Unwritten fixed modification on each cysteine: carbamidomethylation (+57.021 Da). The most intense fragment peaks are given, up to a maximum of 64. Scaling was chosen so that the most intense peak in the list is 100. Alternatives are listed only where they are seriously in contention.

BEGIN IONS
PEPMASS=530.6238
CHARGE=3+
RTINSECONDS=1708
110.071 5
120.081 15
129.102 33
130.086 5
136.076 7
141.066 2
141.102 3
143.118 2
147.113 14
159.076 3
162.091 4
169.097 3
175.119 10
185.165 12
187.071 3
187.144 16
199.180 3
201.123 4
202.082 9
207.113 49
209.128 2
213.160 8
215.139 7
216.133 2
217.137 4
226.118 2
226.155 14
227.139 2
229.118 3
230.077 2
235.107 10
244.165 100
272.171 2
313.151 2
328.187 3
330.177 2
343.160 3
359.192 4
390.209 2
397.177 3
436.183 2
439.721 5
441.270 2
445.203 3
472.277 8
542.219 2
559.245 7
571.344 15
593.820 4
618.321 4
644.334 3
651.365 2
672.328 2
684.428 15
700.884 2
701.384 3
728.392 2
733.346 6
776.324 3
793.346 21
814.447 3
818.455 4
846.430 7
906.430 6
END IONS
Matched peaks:
120.081,immonium F
129.102,y1-H2O
130.086,y1-NH3
147.113,y1
185.165,internal LV-CO
201.123,internal DI-CO
202.082,internal NS
207.113,a2
213.160,internal LV
216.133,internal SK
226.155,y2-H2O
227.139,y2-NH3
229.118,internal DI
230.077,internal ND
235.107,b2
244.165,y2
328.187,internal VLD
330.177,internal NSK
343.160,internal NDI
359.192,y3
397.177,b7++
436.183,b4
441.270,internal DILV
445.203,b8-NH3++
472.277,y4
571.344,y5
684.428,y6
776.324,b7-NH3
793.346,b7
906.430,b8
ID: SFNSKNDILVLDPK
P(correct): 0.99
Mods: none | Chemical formula: C71H116N18O23 | Matched intensity: 73% | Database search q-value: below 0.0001 | Source protein: Protein HflC (hflC, B6EMQ4) | Organism: Aliivibrio salmonicida | Precursor neutral mass: 1588.850 Da | Stretches of unproven order: S1-F2, N3-S4, K5-D7

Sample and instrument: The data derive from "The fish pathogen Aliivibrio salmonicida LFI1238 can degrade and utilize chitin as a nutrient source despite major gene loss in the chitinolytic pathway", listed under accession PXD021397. Material from Aliivibrio salmonicida LFI1238 was analysed. Conditions of this sample: strain: LFI1238; medium: minimal medium with 1% beta-chitin as sole carbon source; time: mid-exponential phase. The digesting enzyme was trypsin. Which instrument and fragmentation? Q Exactive and HCD.